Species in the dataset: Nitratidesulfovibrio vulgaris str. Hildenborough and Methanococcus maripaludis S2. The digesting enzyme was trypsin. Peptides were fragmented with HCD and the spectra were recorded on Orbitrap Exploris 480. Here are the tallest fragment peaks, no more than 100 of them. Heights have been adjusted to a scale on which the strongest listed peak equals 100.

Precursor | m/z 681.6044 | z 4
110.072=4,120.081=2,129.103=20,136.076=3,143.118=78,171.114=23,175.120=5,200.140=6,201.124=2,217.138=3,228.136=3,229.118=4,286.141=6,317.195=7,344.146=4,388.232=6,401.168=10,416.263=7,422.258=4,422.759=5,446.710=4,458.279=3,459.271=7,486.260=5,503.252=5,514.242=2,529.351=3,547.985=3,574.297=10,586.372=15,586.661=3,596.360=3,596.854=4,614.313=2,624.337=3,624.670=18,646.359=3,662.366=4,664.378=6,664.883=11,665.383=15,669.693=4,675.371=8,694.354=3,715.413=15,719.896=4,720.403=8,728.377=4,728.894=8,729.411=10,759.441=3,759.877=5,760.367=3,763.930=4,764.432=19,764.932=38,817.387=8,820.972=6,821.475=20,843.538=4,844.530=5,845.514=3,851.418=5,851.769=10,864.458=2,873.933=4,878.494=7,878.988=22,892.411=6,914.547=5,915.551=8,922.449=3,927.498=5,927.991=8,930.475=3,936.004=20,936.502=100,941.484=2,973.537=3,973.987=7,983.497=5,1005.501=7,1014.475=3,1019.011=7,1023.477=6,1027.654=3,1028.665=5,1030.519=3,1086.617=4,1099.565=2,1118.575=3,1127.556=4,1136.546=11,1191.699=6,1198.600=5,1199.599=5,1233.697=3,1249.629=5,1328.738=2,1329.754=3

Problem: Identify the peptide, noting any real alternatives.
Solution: AVVEQHLSLLDMSAREDAALDAAAAR, probability 99%

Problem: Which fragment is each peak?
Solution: 175.120 y1, 317.195 y3, 388.232 y4, 459.271 y5, 574.297 y6, 694.354 y14++, 759.877 y15++, 817.387 y16++, 873.933 y17++, 930.475 y18++, 973.987 y19++, 614.313 y23++++, 851.769 y24+++, 171.114 b2, 864.458 b8, 983.497 b18++, 1019.011 b19++, 143.118 a2, 110.072 immonium H
Further peaks fit a co-eluting peptide: GIDDLAQHYLAKEGIVAAR, 3+, precursor 680.71. Ions: 286.141 b3, 401.168 b4, 416.263 y4, 529.351 y5, 586.372 y6, 715.413 y7, 914.547 y9